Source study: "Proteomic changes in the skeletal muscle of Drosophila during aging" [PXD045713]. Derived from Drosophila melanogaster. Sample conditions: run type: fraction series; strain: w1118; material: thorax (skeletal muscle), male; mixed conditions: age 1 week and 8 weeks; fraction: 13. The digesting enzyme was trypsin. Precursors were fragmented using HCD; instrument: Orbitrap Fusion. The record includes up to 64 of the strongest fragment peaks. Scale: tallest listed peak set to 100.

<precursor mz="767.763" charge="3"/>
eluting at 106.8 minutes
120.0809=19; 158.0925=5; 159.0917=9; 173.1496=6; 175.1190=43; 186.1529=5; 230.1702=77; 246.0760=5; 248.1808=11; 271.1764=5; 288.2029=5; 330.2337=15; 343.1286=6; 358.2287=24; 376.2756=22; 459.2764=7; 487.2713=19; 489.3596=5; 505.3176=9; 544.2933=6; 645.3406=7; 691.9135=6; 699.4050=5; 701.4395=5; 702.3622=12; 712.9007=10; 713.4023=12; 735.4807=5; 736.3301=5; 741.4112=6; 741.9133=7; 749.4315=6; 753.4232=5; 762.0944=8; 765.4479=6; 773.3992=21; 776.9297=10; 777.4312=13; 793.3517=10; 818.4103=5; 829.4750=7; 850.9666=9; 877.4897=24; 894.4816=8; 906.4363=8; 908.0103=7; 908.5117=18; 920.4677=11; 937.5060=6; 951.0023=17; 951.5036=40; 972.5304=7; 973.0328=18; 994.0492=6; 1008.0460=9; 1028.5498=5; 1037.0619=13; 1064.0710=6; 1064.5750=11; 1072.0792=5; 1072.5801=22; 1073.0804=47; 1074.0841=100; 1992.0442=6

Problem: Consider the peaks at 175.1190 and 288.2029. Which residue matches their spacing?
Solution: The gap equals 113.0839 and corresponds to leucine or isoleucine (L/I), which has a residue mass of 113.0841.

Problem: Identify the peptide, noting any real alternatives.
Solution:
1) [TMT6plex]-QEGTGAFFK[TMT6plex]GAFSNILR, 99%

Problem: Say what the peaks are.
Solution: whole tag at 230.1702 | y1 at 175.1190 | y8 at 877.4897 | b1 at 358.2287 | b6 at 773.3992 | imm F at 120.0809 | b2 at 487.2713 | b14 2+ at 951.0023 | a1 at 330.2337 | b11 2+ M+1 at 777.4312 | b9 2+ M+1 at 713.4023 | b5 at 702.3622 | b7 at 920.4677 | b11 2+ at 776.9297 | b9 2+ at 712.9007 | prec-NH3 3+ at 762.0944 | b4 at 645.3406 | a2 at 459.2764 | y16 2+ at 972.5304 | b10 2+ M+1 at 741.9133 | y15 2+ at 908.0103 | b10 2+ at 741.4112 | b3 at 544.2933 | y6 at 749.4315 | y2 at 288.2029 | y1-NH3 at 158.0925 | y2-NH3 at 271.1764